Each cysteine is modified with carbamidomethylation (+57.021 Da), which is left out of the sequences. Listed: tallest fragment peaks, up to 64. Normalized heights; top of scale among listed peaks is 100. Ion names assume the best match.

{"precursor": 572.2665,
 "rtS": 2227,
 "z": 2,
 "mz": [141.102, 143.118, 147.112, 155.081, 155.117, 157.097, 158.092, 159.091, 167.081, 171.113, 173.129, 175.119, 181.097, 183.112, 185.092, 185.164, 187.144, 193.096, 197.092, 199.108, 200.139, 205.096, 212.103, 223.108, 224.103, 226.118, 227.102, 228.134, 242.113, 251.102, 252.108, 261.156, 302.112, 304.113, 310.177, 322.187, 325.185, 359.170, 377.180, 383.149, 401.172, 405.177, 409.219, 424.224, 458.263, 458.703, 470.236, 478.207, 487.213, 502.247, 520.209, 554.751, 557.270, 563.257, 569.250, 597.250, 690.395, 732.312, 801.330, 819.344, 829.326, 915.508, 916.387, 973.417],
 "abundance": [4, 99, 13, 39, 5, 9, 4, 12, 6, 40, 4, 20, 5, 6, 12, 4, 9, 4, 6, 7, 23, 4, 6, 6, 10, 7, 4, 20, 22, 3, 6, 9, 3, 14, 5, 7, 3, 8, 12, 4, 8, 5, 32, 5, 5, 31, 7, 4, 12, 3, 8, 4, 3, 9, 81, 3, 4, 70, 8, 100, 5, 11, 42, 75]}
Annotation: 143.12: a(2) | 155.08: internal GP | 157.10: internal PS-28 | 158.09: y(1)-17 | 167.08: internal PS-18 | 171.11: b(2) | 175.12: y(1) | 185.09: internal PS | 200.14: a(3) | 223.11: internal SY-28 | 224.10: internal GPS-18 | 228.13: b(3) | 242.11: internal GPS | 251.10: internal SY | 322.19: y(2) | 325.19: b(4) | 401.17: y(6)-18(2+) | 405.18: internal GPSY | 409.22: y(3) | 458.70: y(7)(2+) | 478.21: y(8)-18(2+) | 487.21: y(8)(2+) | 557.27: b(6)-18 | 563.26: parent-18(2+) | 569.25: y(4) | 732.31: y(5) | 801.33: y(6)-18 | 819.34: y(6) | 973.42: y(8)
Top candidate: GLGPSYCSFR 0.99
Monoisotopic mass: 1142.5179 Da; Precursor mass error: +0.5 ppm; Explained intensity: 75%; Protein match: Follitropin subunit beta (FSHB, P04837); Location: 116-125; Species: Bos taurus; Measured neutral mass: 1142.518 Da; Residues the ladder does not order: G1-L2

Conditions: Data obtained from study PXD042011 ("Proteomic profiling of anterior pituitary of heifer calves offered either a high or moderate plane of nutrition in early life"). Source organism: Bos taurus. Conditions of this sample: material: anterior pituitary; time: 21 weeks of age. Proteins were digested with trypsin. Measured on Q Exactive HF (HCD).